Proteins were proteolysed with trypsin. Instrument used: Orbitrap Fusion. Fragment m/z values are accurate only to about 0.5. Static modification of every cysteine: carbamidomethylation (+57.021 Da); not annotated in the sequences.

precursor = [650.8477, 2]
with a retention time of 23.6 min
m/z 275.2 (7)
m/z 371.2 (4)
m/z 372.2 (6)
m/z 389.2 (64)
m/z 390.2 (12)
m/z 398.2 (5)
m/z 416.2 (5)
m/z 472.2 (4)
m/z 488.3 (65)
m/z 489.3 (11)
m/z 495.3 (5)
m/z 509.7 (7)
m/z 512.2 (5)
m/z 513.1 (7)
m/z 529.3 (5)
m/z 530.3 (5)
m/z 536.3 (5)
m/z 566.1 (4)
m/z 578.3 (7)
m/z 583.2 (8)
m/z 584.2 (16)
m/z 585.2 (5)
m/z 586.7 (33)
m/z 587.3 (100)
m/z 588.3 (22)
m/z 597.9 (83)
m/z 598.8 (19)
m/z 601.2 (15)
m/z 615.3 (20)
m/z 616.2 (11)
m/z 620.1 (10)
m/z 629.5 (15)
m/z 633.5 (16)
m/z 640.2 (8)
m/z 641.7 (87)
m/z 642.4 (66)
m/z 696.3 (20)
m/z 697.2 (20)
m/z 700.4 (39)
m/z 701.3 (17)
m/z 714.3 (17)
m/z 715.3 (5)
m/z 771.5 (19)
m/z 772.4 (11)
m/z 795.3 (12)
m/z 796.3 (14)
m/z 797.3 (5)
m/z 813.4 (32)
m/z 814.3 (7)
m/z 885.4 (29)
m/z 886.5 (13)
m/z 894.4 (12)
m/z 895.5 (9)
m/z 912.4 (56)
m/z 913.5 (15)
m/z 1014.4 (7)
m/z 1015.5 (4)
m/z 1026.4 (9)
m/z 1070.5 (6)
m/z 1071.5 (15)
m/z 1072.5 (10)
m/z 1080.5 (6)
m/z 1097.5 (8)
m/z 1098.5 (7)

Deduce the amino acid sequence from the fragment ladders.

The neutral mass of the precursor (m/z 650.8477, 2+) is 1299.681 Da.

Here is the y series, read from the C-terminus and starting from water plus a proton (19.018):
y(n) 275.2: +256.2 = possibly K/Q + K/Q
y(n) 389.2: +114.0 = N
y(n) 488.3: +99.1 = V
y(n) 587.3: +99.0 = V
y(n) 700.4: +113.1 = L/I
y(n) 771.5: +71.1 = A
y(n) 885.4: +113.9 = N
y(n) 1014.4: +129.0 = E
y(n) 1071.5: +57.1 = G
The whole peptide (MH+) lies 229.2 above the last y ion, matching maybe D + N, or K/Q + T; order not shown

b ions read from the N-terminal end; the starting point is a proton (1.007):
b(n) 416.2: +415.2 = a gap (residues unknown)
b(n) 530.3: +114.1 = N
b(n) 601.2: +70.9 = A
b(n) 714.3: +113.1 = L/I
b(n) 813.4: +99.1 = V
b(n) 912.4: +99.0 = V
b(n) 1026.4: +114.0 = N
b(n) 1097.5: +71.1 = A
From the last b ion to the whole peptide (MH+ - H2O): 185.2 = maybe A + N, or G + K/Q; order not shown

So far the sequence reads <gap 229.2>GENALVVNA<gap 185.2>, with masses in place of the unread parts. Each L may be isoleucine.

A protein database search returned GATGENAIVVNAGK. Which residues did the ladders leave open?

- GAT: calculated 229.106, observed 229.2
- GK: calculated 185.116, observed 185.2
The peptide's calculated mass is 1299.678 Da.

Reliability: almost certain
Fragment annotation: y3 = 275.2, y4-H2O = 371.2, y4-NH3 = 372.2, y4 = 389.2, y4 iso1 = 390.2, b5-H2O = 398.2, b5 = 416.2, y5 = 488.3, y5 iso1 = 489.3, b6-H2O = 512.2, b6-NH3 = 513.1, b6 = 530.3, y11²⁺ = 536.3, b7-H2O = 583.2, b7-NH3 = 584.2, b7-NH3 iso1 = 585.2, y12²⁺ = 586.7, y6 = 587.3, y6 iso1 = 588.3, b7 = 601.2, precursor-H2O²⁺ = 641.7, b8-H2O = 696.3, b8-NH3 = 697.2, y7 = 700.4, y7 iso1 = 701.3, b8 = 714.3, b8 iso1 = 715.3, y8 = 771.5, y8 iso1 = 772.4, b9-H2O = 795.3, b9-NH3 = 796.3, b9-NH3 iso1 = 797.3, b9 = 813.4, b9 iso1 = 814.3, y9 = 885.4, y9 iso1 = 886.5, b10-H2O = 894.4, b10 = 912.4, b10 iso1 = 913.5, y10 = 1014.4, y10 iso1 = 1015.5, b11 = 1026.4, y11 = 1071.5, y11 iso1 = 1072.5, b12-NH3 = 1080.5, b12 = 1097.5